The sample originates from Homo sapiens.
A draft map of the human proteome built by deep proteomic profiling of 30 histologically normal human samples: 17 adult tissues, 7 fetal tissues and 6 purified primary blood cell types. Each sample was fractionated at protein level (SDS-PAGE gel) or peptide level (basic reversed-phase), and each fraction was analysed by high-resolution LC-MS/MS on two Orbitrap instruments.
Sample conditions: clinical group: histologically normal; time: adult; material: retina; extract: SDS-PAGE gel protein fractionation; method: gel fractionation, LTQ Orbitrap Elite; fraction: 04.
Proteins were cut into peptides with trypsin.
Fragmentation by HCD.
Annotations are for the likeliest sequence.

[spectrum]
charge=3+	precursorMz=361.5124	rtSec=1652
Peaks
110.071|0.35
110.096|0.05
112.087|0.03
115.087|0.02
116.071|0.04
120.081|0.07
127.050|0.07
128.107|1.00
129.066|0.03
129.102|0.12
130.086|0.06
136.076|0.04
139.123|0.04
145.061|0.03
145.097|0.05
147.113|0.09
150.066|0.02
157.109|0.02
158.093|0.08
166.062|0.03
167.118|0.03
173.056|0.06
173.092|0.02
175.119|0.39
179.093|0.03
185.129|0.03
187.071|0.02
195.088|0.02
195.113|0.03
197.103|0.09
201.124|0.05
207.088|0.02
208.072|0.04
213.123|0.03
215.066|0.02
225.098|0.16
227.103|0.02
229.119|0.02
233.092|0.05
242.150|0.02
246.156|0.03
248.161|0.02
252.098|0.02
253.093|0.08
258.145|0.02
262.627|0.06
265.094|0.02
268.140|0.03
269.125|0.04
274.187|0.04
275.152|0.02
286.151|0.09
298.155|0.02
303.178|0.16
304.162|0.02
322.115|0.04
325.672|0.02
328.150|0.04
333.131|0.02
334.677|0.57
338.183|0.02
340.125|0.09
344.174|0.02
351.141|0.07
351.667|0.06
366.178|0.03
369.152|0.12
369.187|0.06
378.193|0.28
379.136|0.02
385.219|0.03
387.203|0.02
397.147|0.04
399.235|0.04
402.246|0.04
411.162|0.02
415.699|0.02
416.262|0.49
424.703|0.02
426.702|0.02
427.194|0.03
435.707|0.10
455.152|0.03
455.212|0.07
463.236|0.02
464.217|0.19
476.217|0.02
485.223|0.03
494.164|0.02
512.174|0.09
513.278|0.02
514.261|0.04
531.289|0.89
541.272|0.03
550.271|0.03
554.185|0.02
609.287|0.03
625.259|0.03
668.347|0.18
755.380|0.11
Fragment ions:
175.119: y1 +R
303.178: y2 +Q
416.262: y3 +L
531.289: y4 +D
668.347: y5 +H
334.677: y5(2+)
755.380: y6 +S
378.193: y6(2+)
435.707: y7(2+) +D
464.217: y8(2+) +G
213.123: b2 +(ac)-LG
328.150: b3 +D
157.109: y1-H2O
158.093: y1-NH3
286.151: y2-NH3
399.235: y3-NH3
513.278: y4-H2O
514.261: y4-NH3
325.672: y5-H2O(2+)
369.187: y6-H2O(2+)
426.702: y7-H2O(2+)
427.194: y7-NH3(2+)
455.212: y8-H2O(2+)
195.113: b2-H2O
128.107: a1
185.129: a2
145.061: int GD-CO
173.056: int GD
197.103: int SH-CO
201.124: int DL-CO
207.088: int SH-H2O
225.098: int SH
229.119: int DL
242.150: int LQ
253.093: int HD
322.115: int DSH-H2O
340.125: int DSH
366.178: int HDL
397.147: int GDSH
455.152: int DSHD
110.071: immonium H
112.087: immonium R-NH3
Likeliest peptide: (ac)-LGDSHDLQR, probability 99%
PTMs: acetylation on the N-terminus
Chemical formula: C44H71N15O17
Calculated mass: 1081.5152 Da
Error: +0.1 ppm
Explained intensity: 74%
From protein: Spectrin alpha chain, non-erythrocytic 1 (SPTAN1, Q13813)
Species: Homo sapiens